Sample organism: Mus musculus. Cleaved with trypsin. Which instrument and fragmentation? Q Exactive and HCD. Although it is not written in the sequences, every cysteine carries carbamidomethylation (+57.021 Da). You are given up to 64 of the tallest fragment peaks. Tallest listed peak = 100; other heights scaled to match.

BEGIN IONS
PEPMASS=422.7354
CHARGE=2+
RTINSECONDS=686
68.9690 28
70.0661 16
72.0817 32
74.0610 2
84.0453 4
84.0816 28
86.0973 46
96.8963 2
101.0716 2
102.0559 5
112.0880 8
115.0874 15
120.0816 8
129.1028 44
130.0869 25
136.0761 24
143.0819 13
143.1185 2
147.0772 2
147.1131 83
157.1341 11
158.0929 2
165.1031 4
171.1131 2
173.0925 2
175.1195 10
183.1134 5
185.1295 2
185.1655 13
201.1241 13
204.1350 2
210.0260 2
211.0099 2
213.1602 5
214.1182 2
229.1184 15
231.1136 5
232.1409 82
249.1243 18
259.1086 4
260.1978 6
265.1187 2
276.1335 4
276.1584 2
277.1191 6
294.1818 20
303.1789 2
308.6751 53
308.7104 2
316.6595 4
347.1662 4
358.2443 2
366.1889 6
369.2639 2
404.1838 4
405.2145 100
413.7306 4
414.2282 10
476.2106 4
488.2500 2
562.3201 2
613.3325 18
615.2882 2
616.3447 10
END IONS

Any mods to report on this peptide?
No, nothing to report.

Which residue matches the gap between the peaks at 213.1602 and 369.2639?
Here the gap is 156.1037, a match for arginine (R) with its residue mass of 156.1011.

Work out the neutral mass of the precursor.
It comes to 843.456 Da, via (m/z − 1.00728) × 2.

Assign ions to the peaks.
175.1195 → y1 +R
232.1409 → y2 +G
347.1662 → y3 +D
476.2106 → y4 +E
316.6595 → y5++ +R
213.1602 → b2 +VL
369.2639 → b3 +R
613.3325 → b5 +ED
158.0929 → y1-NH3
615.2882 → y5-NH3
185.1655 → a2
413.7306 → p-H2O++
72.0817 → imm. V
84.0453 → imm. E-H2O
86.0973 → imm. L/I
102.0559 → imm. E
112.0880 → imm. R-NH3

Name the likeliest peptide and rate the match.
VLREDGR
Est. probability: 95%

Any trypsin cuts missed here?
1 in total, after R3.

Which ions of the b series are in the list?
b2, b3 and b5.